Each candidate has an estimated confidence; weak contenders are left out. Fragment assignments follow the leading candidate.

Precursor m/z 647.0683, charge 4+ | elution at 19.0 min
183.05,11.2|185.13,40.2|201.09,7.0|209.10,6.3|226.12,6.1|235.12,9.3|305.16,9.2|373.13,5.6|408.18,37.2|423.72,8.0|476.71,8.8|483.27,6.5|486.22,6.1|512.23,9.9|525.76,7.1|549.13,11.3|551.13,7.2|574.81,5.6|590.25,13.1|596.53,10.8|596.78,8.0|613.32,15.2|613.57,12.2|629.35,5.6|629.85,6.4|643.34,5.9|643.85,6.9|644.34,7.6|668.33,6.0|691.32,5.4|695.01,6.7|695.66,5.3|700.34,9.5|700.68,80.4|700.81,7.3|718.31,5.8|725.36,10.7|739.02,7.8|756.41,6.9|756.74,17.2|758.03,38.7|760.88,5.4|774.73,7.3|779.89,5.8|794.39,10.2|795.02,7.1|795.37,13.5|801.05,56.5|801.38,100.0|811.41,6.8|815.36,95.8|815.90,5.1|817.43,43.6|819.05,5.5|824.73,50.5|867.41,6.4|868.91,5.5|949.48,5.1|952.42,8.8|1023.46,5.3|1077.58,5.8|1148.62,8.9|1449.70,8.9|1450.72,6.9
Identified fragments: 801.38 = y22+++ iso1, 815.36 = y8, 700.68 = y19+++, 801.05 = y22+++, 824.73 = y23+++, 185.13 = b2, 758.03 = y21+++, 408.18 = y8++, 590.25 = y6, 512.23 = y10++, 235.12 = PH internal, 952.42 = y9, 476.71 = y9++, 739.02 = y20+++, 700.81 = y13++, 201.09 = AE internal, 643.85 = b12++, 867.41 = y16++, 209.10 = AH internal, 226.12 = PQ internal, 486.22 = b5, 668.33 = y18+++, 718.31 = y7, 373.13 = AEGD internal, 1023.46 = y10
Leading candidate: LAEGDPLRPHVTFEAHPQAGRDGD [0.99]
Modifications: none
Calculated monoisotopic mass: 2584.2419 Da
Matched intensity: 64%
Cleavages seen: 14 of 23
Taxon: Caulobacter vibrioides
Measured neutral mass: 2584.244 Da
Order not fixed by the main ion series: L7-R8, P9-V11, F13-E14, A19-D24

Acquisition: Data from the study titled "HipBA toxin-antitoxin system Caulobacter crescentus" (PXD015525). The sample comes from Caulobacter vibrioides NA1000. Recorded for this sample: strain: NA1000; material: cells; genotype: wild type; time: exponential phase; medium: PYE; extract: SCX fraction, IMAC phosphopeptide enrichment. The digestion used trypsin. Measured on Q Exactive (HCD).